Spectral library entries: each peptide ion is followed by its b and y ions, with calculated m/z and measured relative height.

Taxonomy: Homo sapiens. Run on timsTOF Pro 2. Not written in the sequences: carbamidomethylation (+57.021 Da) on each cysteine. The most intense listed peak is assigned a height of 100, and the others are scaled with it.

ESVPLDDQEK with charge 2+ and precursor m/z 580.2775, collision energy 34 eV
276.1554	45	y2
404.2140	36	y3
519.2409	35	y4
634.2679	25	y5
747.3519	37	y6
844.4047	100	y7

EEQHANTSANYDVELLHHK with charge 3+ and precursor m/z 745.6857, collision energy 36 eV
284.1717	43	y2
387.1510	58	b3
388.7243	72	y6 2+
421.2306	84	y3
449.1885	57	b8 2+
484.7070	58	b9 2+
524.2100	54	b4
534.3147	70	y4
541.7285	100	b10 2+
577.3036	55	y9 2+
595.2471	73	b5
623.2602	75	b11 2+
647.3987	22	y5
669.8437	48	y11 2+
680.7736	45	b12 2+
709.2900	40	b6
730.3079	44	b13 2+
763.8835	55	y13 2+
776.4413	25	y6
810.3376	7	b7
820.9050	47	y14 2+
856.4235	44	y15 2+
875.5098	63	y7
897.3697	26	b8
907.9132	73	b16 2+
924.9530	22	y16 2+
968.4068	60	b9
990.5367	39	y8
1082.4497	35	b10
1153.6000	30	y9
1267.6429	27	y10
1360.5400	28	b12

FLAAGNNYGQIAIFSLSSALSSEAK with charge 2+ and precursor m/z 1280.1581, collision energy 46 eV
521.2566	78	y5
574.2984	14	b6
634.3406	41	y6
688.3413	72	b7
705.3777	57	y7
851.4046	100	b8
992.5259	84	y10
1079.5579	64	y11
1226.6263	28	y12